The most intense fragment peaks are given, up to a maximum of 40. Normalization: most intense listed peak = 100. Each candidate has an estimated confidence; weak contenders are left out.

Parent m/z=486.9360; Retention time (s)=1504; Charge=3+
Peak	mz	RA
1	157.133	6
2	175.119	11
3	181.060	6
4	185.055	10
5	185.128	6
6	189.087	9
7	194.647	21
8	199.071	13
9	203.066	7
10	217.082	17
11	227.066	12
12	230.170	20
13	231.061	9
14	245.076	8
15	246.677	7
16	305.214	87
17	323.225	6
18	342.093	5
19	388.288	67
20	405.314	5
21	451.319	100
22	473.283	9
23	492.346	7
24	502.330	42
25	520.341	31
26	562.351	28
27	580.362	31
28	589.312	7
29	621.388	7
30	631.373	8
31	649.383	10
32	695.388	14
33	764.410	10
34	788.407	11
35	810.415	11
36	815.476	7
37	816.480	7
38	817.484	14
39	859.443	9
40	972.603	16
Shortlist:
1. K(+304.21)SEDDEK(+304.21), fairly confident, 85%
2. (+304.21)-KSEDDEK(+304.21), doubtful, 5%
Too few site-determining ions to place the modification firmly.
Modified residues: a TMTpro tag on K1 and a TMTpro tag on K7
Calculated monoisotopic mass: 1457.7859 Da
Precursor error: +0.2 ppm
Intensity explained: 65%
Cleavages seen: 5 of 6
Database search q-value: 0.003
From protein: SAP domain-containing ribonucleoprotein (Sarnp, Q9D1J3)
Taxon: Mus musculus
Measured neutral mass: 1457.786 Da
Identified fragments for the first candidate: y1 at 451.319 | y2 at 580.362 | y3 at 695.388 | y4 at 810.415 | b2 at 520.341 | b3 at 649.383 | b4 at 764.410 | y2-H2O at 562.351 | b2-H2O at 502.330 | b3-H2O at 631.373 | a1 at 405.314 | a2 at 492.346 | a3 at 621.388 | internal SE-CO at 189.087 | internal SE-H2O at 199.071 | internal DD-CO at 203.066 | internal SE at 217.082 | internal ED-H2O at 227.066 | internal DD at 231.061 | internal ED at 245.076 | intact tag at 305.214

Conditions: The sample was sourced from Mus musculus. Sample details: material: chondrocytes; extract: total protein (unenriched); fraction: 01. The protease here was trypsin. Source instrument: Orbitrap Fusion Lumos.